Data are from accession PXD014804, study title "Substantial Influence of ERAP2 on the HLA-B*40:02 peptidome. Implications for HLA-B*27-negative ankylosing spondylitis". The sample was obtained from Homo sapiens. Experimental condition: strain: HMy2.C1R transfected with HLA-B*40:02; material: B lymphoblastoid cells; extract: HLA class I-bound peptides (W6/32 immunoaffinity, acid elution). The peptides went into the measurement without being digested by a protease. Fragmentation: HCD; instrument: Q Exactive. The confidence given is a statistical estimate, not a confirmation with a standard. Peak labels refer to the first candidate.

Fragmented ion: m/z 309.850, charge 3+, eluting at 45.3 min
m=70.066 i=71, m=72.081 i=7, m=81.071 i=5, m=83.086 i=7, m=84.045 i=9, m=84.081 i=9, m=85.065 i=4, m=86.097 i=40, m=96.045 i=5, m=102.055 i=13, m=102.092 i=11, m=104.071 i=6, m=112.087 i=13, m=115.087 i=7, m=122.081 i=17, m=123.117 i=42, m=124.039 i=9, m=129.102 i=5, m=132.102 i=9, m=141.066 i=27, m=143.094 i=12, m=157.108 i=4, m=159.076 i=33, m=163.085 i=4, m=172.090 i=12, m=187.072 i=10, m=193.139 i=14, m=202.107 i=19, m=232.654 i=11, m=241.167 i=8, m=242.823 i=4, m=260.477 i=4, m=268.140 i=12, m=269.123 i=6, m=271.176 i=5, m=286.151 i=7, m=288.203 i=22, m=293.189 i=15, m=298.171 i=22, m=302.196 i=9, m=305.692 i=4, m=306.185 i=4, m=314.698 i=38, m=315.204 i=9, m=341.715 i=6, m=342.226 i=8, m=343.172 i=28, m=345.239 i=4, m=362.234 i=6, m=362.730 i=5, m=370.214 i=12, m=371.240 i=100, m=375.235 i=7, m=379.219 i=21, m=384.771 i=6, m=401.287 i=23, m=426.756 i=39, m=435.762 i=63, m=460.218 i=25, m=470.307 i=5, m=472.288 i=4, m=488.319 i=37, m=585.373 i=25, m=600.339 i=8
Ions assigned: 70.066 Imm-P, 84.045 Imm-E-H2O, 86.097 Imm-L/I, 102.055 Imm-E, 112.087 Imm-R-NH3, 132.102 y1, 159.076 a2, 163.085 b3-H2O(2+), 172.090 b3(2+), 187.072 b2, 268.140 internal ER-H2O, 271.176 y2-NH3, 286.151 internal ER, 288.203 y2, 293.189 y5(2+), 343.172 b3, 362.234 y6-H2O(2+), 362.730 y6-NH3(2+), 371.240 y6(2+), 401.287 y3, 426.756 y7-H2O(2+), 435.762 y7(2+), 470.307 y4-H2O, 488.319 y4, 585.373 y5
Proposed peptide: GERPSLRL [confident, 99%]
Elemental formula: C39H70N14O12 | Monoisotopic mass: 926.5298 Da | Matched intensity: 58% | Cleavages seen: 7 of 7 | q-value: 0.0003 | Protein match: Eukaryotic translation initiation factor 3 subunit M (EIF3M, Q7L2H7) | Protein's organism: Homo sapiens | Order taken from the database: none